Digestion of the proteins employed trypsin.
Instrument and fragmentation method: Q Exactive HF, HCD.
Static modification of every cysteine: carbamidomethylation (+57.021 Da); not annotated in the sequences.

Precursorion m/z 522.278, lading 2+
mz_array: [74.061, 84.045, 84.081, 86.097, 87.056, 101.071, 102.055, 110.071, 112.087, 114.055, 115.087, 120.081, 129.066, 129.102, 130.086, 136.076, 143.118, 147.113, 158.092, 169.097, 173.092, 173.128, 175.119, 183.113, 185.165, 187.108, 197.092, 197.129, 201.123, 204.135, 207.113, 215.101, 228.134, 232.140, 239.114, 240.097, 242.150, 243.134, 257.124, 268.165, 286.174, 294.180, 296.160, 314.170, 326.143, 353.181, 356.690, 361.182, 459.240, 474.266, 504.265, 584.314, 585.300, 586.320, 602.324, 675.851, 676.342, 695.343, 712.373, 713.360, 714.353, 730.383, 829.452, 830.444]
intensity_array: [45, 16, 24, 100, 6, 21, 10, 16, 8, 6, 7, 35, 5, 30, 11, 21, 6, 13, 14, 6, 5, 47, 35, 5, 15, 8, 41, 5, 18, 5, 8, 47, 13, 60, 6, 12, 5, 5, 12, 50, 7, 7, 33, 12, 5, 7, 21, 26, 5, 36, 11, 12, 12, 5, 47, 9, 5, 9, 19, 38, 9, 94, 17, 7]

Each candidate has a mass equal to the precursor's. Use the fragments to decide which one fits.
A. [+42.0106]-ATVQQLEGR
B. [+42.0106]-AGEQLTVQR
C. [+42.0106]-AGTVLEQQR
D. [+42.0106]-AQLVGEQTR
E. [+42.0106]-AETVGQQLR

Option A: [+42.0106]-ATVQQLEGR.

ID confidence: confident, 99%
Fragment ions: imm. T 74.061; imm. E-H2O 84.045; imm. L/I 86.097; imm. Q 101.071; imm. E 102.055; imm. R-NH3 112.087; b1 114.055; y1-NH3 158.092; internal TV-CO 173.128; y1 175.119; internal TV-H2O 183.113; a2 187.108; b2-H2O 197.092; internal TV 201.123; b2 215.101; internal VQ 228.134; y2 232.140; internal QL 242.150; internal LE 243.134; internal QQ 257.124; a3 286.174; b3-H2O 296.160; b3 314.170; y6-H2O^2 356.690; y3 361.182; y4 474.266; y5-H2O 584.314; y5-NH3 585.300; y5 602.324; y6-H2O 712.373; y6-NH3 713.360; y6 730.383; y7 829.452